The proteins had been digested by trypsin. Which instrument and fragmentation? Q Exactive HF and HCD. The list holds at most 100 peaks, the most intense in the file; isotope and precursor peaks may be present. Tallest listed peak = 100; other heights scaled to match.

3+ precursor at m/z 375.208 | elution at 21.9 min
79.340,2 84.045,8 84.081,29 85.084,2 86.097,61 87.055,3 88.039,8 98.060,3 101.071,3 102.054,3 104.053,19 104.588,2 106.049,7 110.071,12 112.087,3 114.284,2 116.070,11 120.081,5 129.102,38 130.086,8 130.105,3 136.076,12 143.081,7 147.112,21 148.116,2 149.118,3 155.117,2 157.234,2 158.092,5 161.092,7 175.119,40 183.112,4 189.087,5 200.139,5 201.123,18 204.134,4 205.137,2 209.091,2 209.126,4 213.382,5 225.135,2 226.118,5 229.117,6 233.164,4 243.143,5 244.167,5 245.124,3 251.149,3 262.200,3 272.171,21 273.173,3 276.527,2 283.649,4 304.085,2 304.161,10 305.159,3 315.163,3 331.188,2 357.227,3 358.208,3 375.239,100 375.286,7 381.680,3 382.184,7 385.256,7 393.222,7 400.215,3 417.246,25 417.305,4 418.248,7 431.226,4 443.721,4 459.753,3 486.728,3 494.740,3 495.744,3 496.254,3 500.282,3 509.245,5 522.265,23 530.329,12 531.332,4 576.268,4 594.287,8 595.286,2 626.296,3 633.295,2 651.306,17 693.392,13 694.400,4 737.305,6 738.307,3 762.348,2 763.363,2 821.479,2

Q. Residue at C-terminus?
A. R, arginine.

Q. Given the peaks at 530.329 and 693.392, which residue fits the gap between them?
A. The residue mass of tyrosine (Y) is 163.063, which matches the gap of 163.063.

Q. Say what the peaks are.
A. immonium E-H2O 84.045, immonium K-NH3 84.081, immonium K-NH3 isotope 85.084, immonium L/I 86.097, immonium N 87.055, immonium E 102.054, immonium R-NH3 112.087, immonium Y 136.076, y1-NH3 158.092, a2 161.092, y1 175.119, b2 189.087, y3²⁺ 209.126, y2 304.161, y3-NH3 400.215, y3 417.246, y3 isotope 418.248, b4 431.226, y7-NH3²⁺ 459.753, y4 530.329, y4 isotope 531.332, b5 594.287, b5 isotope 595.286, y5 693.392, y5 isotope 694.400, y6 821.479

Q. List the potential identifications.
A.
1. STNKYIIER - confident, 99%

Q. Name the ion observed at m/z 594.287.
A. Assignment for m/z 594.287: b5, i.e. the first 5 residues (STNKY), charge 1+.